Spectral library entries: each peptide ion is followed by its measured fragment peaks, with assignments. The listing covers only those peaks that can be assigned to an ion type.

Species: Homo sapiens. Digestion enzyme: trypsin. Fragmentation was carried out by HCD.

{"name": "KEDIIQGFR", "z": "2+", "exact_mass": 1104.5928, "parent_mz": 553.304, "mass": [84.05, 84.08, 86.10, 88.04, 101.07, 101.11, 102.06, 120.08, 158.09, 175.12, 240.14, 241.12, 258.15, 356.15, 373.17, 379.21, 486.26, 507.27, 544.79, 620.35, 733.44, 848.46, 977.51], "I": [15, 100, 46, 6, 14, 9, 11, 24, 4, 23, 13, 4, 8, 4, 9, 9, 3, 15, 12, 22, 20, 39, 33], "annotation": ["imm(E-H2O)", "imm(K-NH3)", "imm(L/I)", "imm(D)", "imm(Q)", "a1", "imm(E)", "imm(F)", "y1-NH3", "y1", "b2-H2O", "b2-NH3", "b2", "b3-NH3", "b3", "y3", "b4", "y4", "precursor-NH3^2", "y5", "y6", "y7", "y8"]}
Reliability: 99%

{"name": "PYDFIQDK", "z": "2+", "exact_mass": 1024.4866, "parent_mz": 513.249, "mass": [84.05, 84.08, 86.10, 88.04, 101.07, 120.08, 129.10, 130.09, 136.08, 147.11, 233.13, 242.15, 244.09, 261.12, 262.14, 263.10, 372.19, 373.17, 376.15, 390.19, 426.17, 503.28, 523.22, 650.35, 765.38, 928.44], "I": [18, 32, 100, 6, 17, 30, 38, 15, 31, 25, 32, 5, 3, 5, 9, 4, 7, 6, 8, 6, 6, 5, 4, 6, 12, 8], "annotation": ["imm(Q-NH3)", "imm(K-NH3)", "imm(L/I)", "imm(D)", "imm(Q)", "imm(F)", "y1-H2O", "y1-NH3", "imm(Y)", "y1", "a2", "internal IQ", "internal QD", "b2", "y2", "internal DF", "y3-H2O", "y3-NH3", "b3", "y3", "internal YDF", "y4", "b4", "y5", "y6", "y7"]}
Reliability: 90%

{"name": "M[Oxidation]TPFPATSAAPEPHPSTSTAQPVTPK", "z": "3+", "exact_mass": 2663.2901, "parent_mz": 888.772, "mass": [185.09, 197.13, 217.13, 221.10, 226.16, 235.12, 244.17, 245.13, 249.09, 252.14, 270.15, 298.18, 345.21, 428.21, 465.22, 475.20, 493.21, 499.25, 541.34, 724.38, 837.43, 872.95, 908.46, 951.99, 1002.51, 1038.03, 1086.55, 1160.08, 1208.62, 1213.65, 1447.77, 1673.86], "I": [7, 9, 47, 30, 7, 21, 39, 23, 45, 7, 10, 9, 17, 7, 11, 9, 12, 17, 28, 33, 38, 19, 17, 19, 35, 16, 100, 9, 25, 62, 19, 24], "annotation": ["b2-CH4SO", "internal PV", "internal PF-CO", "a2", "y2-H2O", "internal PH", "y2", "internal PF", "b2", "internal PAT-H2O", "internal PAT", "internal PVT", "y3", "internal PATSA", "a4", "b4-H2O", "b4", "internal PATSAA", "y5", "y14^2", "y16^2", "y17^2", "y18^2", "y19^2", "y20^2", "y21^2", "y22^2", "y23^2", "y24^2", "y12", "y14", "y16"]}
Reliability: 99%